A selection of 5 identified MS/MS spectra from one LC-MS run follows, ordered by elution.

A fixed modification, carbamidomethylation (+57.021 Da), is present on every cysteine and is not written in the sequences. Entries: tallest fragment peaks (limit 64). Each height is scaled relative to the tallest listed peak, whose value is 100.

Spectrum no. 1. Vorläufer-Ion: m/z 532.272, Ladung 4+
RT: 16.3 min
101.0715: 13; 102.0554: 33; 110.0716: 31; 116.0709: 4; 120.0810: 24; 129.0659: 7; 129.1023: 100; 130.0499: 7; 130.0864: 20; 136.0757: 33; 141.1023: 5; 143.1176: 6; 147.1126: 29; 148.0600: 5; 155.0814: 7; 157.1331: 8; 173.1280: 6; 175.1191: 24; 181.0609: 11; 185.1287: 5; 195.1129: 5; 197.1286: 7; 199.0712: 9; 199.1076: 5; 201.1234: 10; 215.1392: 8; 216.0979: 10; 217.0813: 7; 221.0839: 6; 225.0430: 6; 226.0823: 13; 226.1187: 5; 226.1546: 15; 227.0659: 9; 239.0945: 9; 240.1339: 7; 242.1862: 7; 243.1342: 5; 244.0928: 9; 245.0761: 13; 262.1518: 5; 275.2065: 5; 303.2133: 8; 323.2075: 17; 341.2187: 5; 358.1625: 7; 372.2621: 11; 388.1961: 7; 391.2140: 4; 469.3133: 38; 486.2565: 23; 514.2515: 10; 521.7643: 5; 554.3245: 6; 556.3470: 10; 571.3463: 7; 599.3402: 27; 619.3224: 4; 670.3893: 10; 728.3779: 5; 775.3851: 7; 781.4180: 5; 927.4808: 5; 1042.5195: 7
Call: LKEDILENEDEQNSPPKK, probability 99%
Modified residues: none | Formula: C90H148N24O35 | Calculated monoisotopic mass: 2125.0539 Da | Share of listed intensity explained: 49% | Taxon: Homo sapiens | Order not shown by the fragments: L1-K2, E3-D4, L6-E9, E11-Q12
Annotated peaks: 129.1023: y1-H2O+, 469.3133: y4+, 102.0554: imm(E), 147.1126: y1+, 599.3402: b5+, 486.2565: b4+, 130.0864: y1-NH3+, 323.2075: int(PPK), 101.0715: imm(Q), 372.2621: y3+, 556.3470: y5+, 670.3893: y6+, 358.1625: int(EDI), 242.1862: b2+, 571.3463: a5+, 1042.5195: y9+, 781.4180: y7-NH3+, 275.2065: y2+, 927.4808: y8+, 521.7643: y9++, 391.2140: y7-NH3++

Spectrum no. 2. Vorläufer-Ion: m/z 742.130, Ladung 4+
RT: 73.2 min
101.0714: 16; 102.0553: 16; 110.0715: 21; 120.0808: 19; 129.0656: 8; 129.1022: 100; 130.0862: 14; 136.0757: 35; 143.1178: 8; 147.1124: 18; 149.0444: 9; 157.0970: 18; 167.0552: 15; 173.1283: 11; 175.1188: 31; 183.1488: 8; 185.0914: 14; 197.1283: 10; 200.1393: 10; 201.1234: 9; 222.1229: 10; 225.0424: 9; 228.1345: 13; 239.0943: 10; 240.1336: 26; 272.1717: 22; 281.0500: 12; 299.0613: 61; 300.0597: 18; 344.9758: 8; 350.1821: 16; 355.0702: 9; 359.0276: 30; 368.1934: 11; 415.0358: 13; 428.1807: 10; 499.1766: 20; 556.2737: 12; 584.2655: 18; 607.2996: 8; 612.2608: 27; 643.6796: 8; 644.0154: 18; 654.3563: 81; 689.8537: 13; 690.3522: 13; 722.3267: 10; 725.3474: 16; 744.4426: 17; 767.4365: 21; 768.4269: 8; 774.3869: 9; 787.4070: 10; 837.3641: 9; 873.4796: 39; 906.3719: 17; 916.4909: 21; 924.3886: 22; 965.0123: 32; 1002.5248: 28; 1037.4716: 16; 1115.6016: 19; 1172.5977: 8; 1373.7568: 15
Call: KYSEVDDSLPSGGEKPSKNETGLLSSIK, probability 90%
Modified residues: none | Formula: C127H209N33O48 | Calculated monoisotopic mass: 2964.4928 Da | Share of listed intensity explained: 30% | Taxon: Homo sapiens | Order not shown by the fragments: K1-V5, S11-K15, P16-I27
Annotated peaks: 129.1022: y1-H2O+, 136.0757: imm(Y), 965.0123: y19++, 924.3886: b8+, 916.4909: y18++, 147.1124: y1+, 644.0154: y19+++ isotope, 906.3719: b8-H2O+, 102.0553: imm(E), 1037.4716: b9+, 1373.7568: y13+, 130.0862: y1-NH3+, 722.3267: b6+, 837.3641: b7+, 607.2996: b5+, 643.6796: y19+++

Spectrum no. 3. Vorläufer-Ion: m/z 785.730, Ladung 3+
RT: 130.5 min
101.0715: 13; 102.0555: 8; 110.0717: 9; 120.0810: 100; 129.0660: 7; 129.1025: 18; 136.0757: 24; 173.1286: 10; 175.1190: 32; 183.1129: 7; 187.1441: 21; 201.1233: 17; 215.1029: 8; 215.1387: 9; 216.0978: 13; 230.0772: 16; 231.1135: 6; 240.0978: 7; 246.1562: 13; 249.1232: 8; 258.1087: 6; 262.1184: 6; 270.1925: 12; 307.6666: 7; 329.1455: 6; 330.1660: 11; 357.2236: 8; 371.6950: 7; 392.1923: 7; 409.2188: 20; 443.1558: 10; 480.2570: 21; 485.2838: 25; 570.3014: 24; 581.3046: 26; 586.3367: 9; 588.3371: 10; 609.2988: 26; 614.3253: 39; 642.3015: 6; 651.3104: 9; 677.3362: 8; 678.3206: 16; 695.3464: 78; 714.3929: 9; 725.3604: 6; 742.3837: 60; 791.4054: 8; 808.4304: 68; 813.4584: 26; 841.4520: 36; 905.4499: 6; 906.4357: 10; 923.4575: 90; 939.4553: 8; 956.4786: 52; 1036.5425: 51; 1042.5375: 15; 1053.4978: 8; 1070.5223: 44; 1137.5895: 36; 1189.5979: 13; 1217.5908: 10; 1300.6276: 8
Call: RLSQEQVDNFTLDINTAYAR picked at isotope +1, probability 90%
Modified residues: none | Formula: C101H160N30O35 | Calculated monoisotopic mass: 2353.1662 Da | Share of listed intensity explained: 92% | Taxon: Homo sapiens | Order not shown by the fragments: R1-L2
Annotated peaks: 120.0810: imm(F), 923.4575: y8+, 695.3464: y6+, 808.4304: y7+, 742.3837: b6+, 956.4786: b8+, 1036.5425: y9+, 1070.5223: b9+, 614.3253: b5+, 841.4520: b7+, 1137.5895: y10+, 175.1190: y1+, 581.3046: y5+, 813.4584: a7+, 609.2988: b10++, 485.2838: b4+, 136.0757: imm(Y), 187.1441: int(TL-CO), 480.2570: y4+, 409.2188: y3+, 201.1233: int(LS), 678.3206: y6-NH3+, 230.0772: int(DN), 246.1562: y2+, 101.0715: imm(Q), 1189.5979: a10+, 216.0978: int(SQ), 270.1925: b2+, 330.1660: int(TLD), 173.1286: int(LS-CO), 906.4357: y8-NH3+, 1217.5908: b10+, 651.3104: b11-NH3++, 714.3929: a6+, 215.1387: int(TL), 791.4054: y7-NH3+, 102.0555: imm(E), 939.4553: b8-NH3+, 677.3362: y6-H2O+, 1300.6276: b11-H2O+, 357.2236: b3+, 1053.4978: b9-NH3+, 215.1029: int(VD), 249.1232: int(FT), 371.6950: b6++, 392.1923: y3-NH3+, 183.1129: int(LS-H2O), 307.6666: b5++, 240.0978: int(QE-H2O), 905.4499: y8-H2O+, 725.3604: b6-NH3+, 262.1184: int(NF), 231.1135: int(FT-H2O), 329.1455: int(VDN), 258.1087: int(QE)

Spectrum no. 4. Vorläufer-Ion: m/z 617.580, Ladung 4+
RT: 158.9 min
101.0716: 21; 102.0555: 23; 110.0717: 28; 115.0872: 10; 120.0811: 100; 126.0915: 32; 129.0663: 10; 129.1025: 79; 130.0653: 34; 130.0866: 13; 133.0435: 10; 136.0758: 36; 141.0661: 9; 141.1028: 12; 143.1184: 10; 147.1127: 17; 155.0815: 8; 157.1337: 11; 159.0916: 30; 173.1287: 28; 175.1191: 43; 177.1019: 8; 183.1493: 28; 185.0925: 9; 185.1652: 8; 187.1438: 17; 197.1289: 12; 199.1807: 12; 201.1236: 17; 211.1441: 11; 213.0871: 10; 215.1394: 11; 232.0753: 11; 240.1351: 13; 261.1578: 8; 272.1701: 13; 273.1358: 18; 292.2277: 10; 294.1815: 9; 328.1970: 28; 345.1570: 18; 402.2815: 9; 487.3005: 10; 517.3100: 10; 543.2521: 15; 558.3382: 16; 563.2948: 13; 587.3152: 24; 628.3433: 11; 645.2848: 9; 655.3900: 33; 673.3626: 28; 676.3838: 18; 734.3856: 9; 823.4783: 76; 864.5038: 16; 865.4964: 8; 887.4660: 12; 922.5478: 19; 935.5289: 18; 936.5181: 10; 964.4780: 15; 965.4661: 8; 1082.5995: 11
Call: NWCALITETAGSLKVPAPASRPK, probability 90%
Modified residues: only the fixed ones | Formula: C109H179N31O32S | Calculated monoisotopic mass: 2466.3053 Da | Share of listed intensity explained: 34% | Taxon: Homo sapiens | Order not shown by the fragments: N1-L5, I6-K14, P16-A17, S20-P22
Annotated peaks: 129.1025: y1-H2O+, 823.4783: y8+, 655.3900: y6+, 159.0916: imm(W), 328.1970: y6++, 102.0555: imm(E), 922.5478: y9+, 345.1570: int(CAL), 273.1358: a2+, 147.1127: y1+, 558.3382: y5+, 240.1351: int(APA), 130.0866: y1-NH3+, 133.0435: imm(C(cam)), 487.3005: y4+, 517.3100: y10-NH3++, 645.2848: b5+

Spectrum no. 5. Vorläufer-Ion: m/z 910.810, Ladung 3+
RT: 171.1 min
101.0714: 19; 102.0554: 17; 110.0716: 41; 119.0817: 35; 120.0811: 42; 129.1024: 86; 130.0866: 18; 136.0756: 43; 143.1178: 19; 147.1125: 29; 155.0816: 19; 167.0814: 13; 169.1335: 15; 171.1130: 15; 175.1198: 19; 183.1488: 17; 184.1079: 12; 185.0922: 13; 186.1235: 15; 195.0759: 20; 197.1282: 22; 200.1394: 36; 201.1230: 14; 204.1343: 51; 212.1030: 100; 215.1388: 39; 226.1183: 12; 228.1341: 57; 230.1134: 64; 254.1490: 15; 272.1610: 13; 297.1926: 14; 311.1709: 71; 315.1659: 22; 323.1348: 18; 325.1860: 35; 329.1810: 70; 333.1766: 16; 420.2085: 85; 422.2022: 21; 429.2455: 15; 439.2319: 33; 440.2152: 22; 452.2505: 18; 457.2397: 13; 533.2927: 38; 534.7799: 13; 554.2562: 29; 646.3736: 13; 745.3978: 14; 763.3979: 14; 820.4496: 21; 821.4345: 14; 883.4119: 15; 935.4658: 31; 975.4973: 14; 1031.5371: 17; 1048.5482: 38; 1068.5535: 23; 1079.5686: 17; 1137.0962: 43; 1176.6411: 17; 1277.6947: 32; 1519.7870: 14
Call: GGITQPNINDSLEITKLDSSIISEGK picked at isotope +1, probability 85%; or anything else, probability 15%
Modified residues: none | Formula: C116H197N31O44 | Calculated monoisotopic mass: 2728.4131 Da | Share of listed intensity explained: 72% | Taxon: Homo sapiens | Order not shown by the fragments: G1-I3, P6-I14, D18-S20
Annotated peaks: 212.1030: int(PN), 129.1024: y1-H2O+, 420.2085: y4+, 311.1709: b4-H2O+, 329.1810: b4+, 230.1134: int(TQ), 228.1341: b3+, 204.1343: y2+, 1137.0962: y21++, 215.1388: int(IT), 533.2927: y5+, 1048.5482: y10+, 200.1394: a3+, 325.1860: int(PNI), 439.2319: b5-H2O+, 1277.6947: y12+, 935.4658: y9+, 554.2562: int(PNIND), 147.1125: y1+, 440.2152: b5-NH3+, 315.1659: y3-H2O+, 197.1282: int(IT-H2O), 101.0714: imm(Q), 143.1178: int(GI-CO), 130.0866: y1-NH3+, 1079.5686: y20-H2O++, 1176.6411: y11+, 102.0554: imm(E), 333.1766: y3+, 186.1235: y2-H2O+, 429.2455: a5+, 254.1490: int(GIT-H2O), 171.1130: int(GI), 201.1230: int(SL), 457.2397: b5+, 272.1610: int(GIT), 646.3736: y6+, 226.1183: int(QP), 184.1079: int(PN-CO)

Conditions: The material is from Homo sapiens. Experimental condition: material: peripheral blood mononuclear cells; treatment: untreated control; extract: nuclear proteins; method: Q Exactive LC-MS/MS. Proteins were digested with trypsin. MS2 fragmentation method: HCD.